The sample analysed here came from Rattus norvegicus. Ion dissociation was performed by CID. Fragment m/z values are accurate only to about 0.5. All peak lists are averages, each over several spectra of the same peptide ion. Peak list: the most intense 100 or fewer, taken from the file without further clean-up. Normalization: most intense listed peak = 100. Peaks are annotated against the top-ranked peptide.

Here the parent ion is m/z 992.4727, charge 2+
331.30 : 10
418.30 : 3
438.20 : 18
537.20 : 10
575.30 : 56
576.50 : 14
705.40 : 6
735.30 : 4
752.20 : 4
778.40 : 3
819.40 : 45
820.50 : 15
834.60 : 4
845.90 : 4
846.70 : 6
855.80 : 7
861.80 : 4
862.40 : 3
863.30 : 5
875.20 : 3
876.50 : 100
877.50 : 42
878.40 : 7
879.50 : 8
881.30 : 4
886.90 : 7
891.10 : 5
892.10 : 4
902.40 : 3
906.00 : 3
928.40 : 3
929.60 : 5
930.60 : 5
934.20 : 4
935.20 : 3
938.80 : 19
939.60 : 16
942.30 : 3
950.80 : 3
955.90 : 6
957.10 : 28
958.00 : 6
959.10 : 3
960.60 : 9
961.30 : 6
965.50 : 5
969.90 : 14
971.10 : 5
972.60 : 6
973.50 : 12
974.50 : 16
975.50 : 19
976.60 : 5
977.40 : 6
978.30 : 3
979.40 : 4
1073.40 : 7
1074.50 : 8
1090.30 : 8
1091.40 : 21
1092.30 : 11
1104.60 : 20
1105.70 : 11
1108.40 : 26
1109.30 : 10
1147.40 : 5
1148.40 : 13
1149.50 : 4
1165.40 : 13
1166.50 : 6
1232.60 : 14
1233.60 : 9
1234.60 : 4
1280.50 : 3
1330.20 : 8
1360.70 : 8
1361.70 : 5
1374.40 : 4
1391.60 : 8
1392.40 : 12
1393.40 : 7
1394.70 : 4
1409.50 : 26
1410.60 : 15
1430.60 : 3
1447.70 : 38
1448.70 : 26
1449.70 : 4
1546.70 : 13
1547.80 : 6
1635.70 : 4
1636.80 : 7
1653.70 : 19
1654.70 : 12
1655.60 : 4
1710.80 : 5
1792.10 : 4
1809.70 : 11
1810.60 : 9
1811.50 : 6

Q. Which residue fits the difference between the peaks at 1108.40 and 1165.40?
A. The observed gap, 57.00, agrees with the residue mass of glycine (G), 57.02.

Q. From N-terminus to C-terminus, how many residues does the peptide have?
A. It contains 17 residues.

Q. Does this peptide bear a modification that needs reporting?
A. Yes, it carries carbamidomethylation on C2.

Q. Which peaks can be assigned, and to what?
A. 331.30 [y3+]; 438.20 [b3+]; 537.20 [b4+]; 575.30 [y5+]; 705.40 [y6-NH3+]; 735.30 [b6-NH3+]; 752.20 [b6+]; 819.40 [y7+]; 820.50 [y7+ M+1]; 862.40 [b7-H2O+]; 863.30 [b7-NH3+]; 876.50 [y8+]; 877.50 [y8+ M+1]; 977.40 [b8-H2O+]; 1091.40 [b9-NH3+]; 1092.30 [b9-NH3+ M+1]; 1104.60 [y10+]; 1105.70 [y10+ M+1]; 1108.40 [b9+]; 1109.30 [b9+ M+1]; 1147.40 [b10-H2O+]; 1148.40 [b10-NH3+]; 1149.50 [b10-NH3+ M+1]; 1165.40 [b10+]; 1166.50 [b10+ M+1]; 1232.60 [y11+]; 1233.60 [y11+ M+1]; 1360.70 [y12+]; 1361.70 [y12+ M+1]; 1391.60 [b12-H2O+]; 1409.50 [b12+]; 1410.60 [b12+ M+1]; 1430.60 [y13-NH3+]; 1447.70 [y13+]; 1448.70 [y13+ M+1]; 1546.70 [y14+]; 1547.80 [y14+ M+1]; 1635.70 [b14-H2O+]; 1636.80 [b14-NH3+]; 1653.70 [b14+]; 1654.70 [b14+ M+1]; 1710.80 [b15+]; 1809.70 [b16+]; 1810.60 [b16+ M+1]

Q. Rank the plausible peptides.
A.
* NC[+57.0215]YVSQQDLGPFPFGVR | confident

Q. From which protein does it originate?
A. Sphingomyelin phosphodiesterase 2 (Smpd2, Q9ET64), residues 220 to 236.

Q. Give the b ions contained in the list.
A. b3, b4, b6, b9, b10, b12, b14, b15 and b16.

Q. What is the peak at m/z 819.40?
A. The ion y7+ gives the peak at m/z 819.40; it corresponds to the last 7 residues (PFPFGVR), charge 1+.

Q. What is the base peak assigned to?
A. Identity of m/z 876.50: y8+ - the last 8 residues (GPFPFGVR), charge 1+.